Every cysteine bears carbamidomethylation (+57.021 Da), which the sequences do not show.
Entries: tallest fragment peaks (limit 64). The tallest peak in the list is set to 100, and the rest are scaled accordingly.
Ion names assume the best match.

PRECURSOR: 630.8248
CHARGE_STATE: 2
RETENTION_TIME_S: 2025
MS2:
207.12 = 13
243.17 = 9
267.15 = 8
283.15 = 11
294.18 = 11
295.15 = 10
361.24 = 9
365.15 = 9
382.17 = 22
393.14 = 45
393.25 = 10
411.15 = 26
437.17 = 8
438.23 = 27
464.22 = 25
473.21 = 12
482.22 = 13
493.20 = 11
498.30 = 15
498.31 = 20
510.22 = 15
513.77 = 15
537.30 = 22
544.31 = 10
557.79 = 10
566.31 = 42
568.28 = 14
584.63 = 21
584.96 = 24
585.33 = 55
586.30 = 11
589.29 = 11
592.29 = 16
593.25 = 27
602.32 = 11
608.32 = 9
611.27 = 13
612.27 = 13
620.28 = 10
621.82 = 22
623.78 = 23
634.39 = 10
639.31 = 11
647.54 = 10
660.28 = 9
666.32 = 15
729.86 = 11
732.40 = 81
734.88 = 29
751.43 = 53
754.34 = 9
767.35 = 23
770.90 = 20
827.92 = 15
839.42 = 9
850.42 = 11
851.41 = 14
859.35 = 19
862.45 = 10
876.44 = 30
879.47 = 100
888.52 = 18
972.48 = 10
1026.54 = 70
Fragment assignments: y2-NH3 at 243.17, y3 at 361.24, b3 at 382.17, internal FSHT at 473.21, y4 at 498.30, y8 2+ at 513.77, y5 at 585.33, y9-H2O 2+ at 586.30, p-H2O 2+ at 621.82, y6 at 732.40, y7-NH3 at 862.45, y7 at 879.47, y8 at 1026.54
Candidate: AYFFFSHTIK
Match confidence: confident
Molecular formula: C64H85N13O14
Monoisotopic mass: 1259.6339 Da
Error: +0.9 ppm
Bond coverage: 6 of 9
Stretches of unproven order: A1-Y2, T8-K10

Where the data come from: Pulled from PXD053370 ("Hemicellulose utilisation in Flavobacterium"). Sample: Flavobacterium sp. F52. Digest: trypsin. Acquisition was done on Orbitrap Fusion.